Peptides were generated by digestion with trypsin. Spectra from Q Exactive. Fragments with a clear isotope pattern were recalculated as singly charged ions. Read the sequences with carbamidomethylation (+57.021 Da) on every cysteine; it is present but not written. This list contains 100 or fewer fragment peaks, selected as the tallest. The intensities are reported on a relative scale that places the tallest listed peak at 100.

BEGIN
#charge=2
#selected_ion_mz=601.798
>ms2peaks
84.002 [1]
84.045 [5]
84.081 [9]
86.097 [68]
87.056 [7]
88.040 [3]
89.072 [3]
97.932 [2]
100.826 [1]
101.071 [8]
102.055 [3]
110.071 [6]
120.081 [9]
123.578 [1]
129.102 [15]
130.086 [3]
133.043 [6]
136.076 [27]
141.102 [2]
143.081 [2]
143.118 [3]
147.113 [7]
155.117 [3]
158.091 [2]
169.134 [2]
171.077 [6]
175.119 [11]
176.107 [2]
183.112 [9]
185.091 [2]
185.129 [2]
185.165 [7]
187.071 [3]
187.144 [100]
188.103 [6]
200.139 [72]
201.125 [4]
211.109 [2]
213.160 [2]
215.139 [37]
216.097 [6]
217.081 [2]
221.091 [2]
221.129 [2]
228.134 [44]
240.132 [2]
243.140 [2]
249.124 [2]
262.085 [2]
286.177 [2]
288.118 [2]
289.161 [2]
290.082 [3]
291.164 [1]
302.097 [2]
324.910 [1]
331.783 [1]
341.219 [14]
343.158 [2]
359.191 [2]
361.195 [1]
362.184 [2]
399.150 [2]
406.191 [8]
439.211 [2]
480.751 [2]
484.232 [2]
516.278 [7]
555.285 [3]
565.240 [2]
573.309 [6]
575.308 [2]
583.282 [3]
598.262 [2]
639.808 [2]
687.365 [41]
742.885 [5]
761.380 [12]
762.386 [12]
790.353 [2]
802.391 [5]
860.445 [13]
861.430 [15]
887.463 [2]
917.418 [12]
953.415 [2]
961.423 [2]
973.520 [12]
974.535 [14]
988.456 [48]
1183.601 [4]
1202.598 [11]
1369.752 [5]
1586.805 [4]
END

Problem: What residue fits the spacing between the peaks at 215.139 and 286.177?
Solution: Delta = 71.038; match: alanine (A) (residue mass 71.037).

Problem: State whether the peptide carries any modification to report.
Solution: No, nothing to report.

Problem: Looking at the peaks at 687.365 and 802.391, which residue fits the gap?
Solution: The two peaks differ by 115.026; this matches aspartate (D), residue mass 115.027.

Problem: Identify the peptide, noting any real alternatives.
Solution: TLADDPALSGDK
Assignment confidence: 0.99

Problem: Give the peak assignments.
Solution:
147.113 y1
406.191 y4
687.365 y7
802.391 y8
917.418 y9
988.456 y10
215.139 b2
286.177 b3
129.102 y1-H2O
130.086 y1-NH3
187.144 a2
183.112 internal LS-H2O
185.129 internal LA
187.071 internal AD
201.125 internal LS
302.097 internal ADD
399.150 internal ADDP
84.081 K-NH3 immonium
86.097 L/I immonium
88.040 D immonium

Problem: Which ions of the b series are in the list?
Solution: b2 and b3.

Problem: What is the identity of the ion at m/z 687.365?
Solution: m/z 687.365 represents y7, namely the last 7 residues (PALSGDK), charge 1+.

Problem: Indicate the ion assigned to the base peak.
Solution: The ion a2 accounts for m/z 187.144: the first 2 residues (TL), charge 1+, minus CO.

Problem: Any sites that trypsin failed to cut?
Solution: The peptide contains none.